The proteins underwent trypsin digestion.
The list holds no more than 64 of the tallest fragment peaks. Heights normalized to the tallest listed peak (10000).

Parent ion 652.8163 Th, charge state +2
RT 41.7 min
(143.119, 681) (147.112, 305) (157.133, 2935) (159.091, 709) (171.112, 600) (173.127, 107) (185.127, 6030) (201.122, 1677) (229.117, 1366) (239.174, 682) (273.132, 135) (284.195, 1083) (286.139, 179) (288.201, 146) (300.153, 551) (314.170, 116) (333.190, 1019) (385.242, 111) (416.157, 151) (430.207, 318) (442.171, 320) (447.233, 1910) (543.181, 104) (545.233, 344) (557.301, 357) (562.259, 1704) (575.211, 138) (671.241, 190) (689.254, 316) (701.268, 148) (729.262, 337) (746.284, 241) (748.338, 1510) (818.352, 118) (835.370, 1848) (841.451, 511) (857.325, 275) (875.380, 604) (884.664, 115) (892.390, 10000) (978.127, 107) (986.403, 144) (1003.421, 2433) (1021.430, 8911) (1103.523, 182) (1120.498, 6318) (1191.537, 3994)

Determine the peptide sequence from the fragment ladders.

The 2+ precursor at m/z 652.8163 corresponds to a neutral mass of 1303.618 Da.

y fragments, read from the C-terminus, starting with one water and one proton (19.018):
y1 147.112: +128.094 = K
y2 333.190: +186.078 = W
y3 447.233: +114.043 = N
y4 562.259: +115.026 = D
y5 748.338: +186.079 = W
y6 835.370: +87.032 = S
y7 892.390: +57.020 = G
y8 1021.430: +129.040 = E
y9 1120.498: +99.068 = V
y10 1191.537: +71.039 = A
Taking the last y ion from MH+ leaves 113.09 = L/I

b series (read from the N-terminus; start 1.007, a proton):
b2 185.127: +184.120 = a gap (could be A + L/I, in either order)
b3 284.195: +99.068 = V

The peptide IAVEGSWDNWK is the match, with a theoretical mass of 1303.620 Da. The steps do not tell L from I, so the letters chosen there are not shown by the ladders.

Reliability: 99%
Fragment annotation:
ion	m/z
y7	892.390
y8	1021.430
y9	1120.498
b2	185.127
y10	1191.537
a2	157.133
y8-H2O	1003.421
y3	447.233
y6	835.370
y4	562.259
int(VE-CO)	201.122
y5	748.338
int(VE)	229.117
b3	284.195
y2	333.190
immonium W	159.091
int(AV-CO)	143.119
int(AV)	171.112
int(AVE)	300.153
y4-NH3	545.233
y3-NH3	430.207
y1	147.112
int(VEG)	286.139
int(WDN)	416.157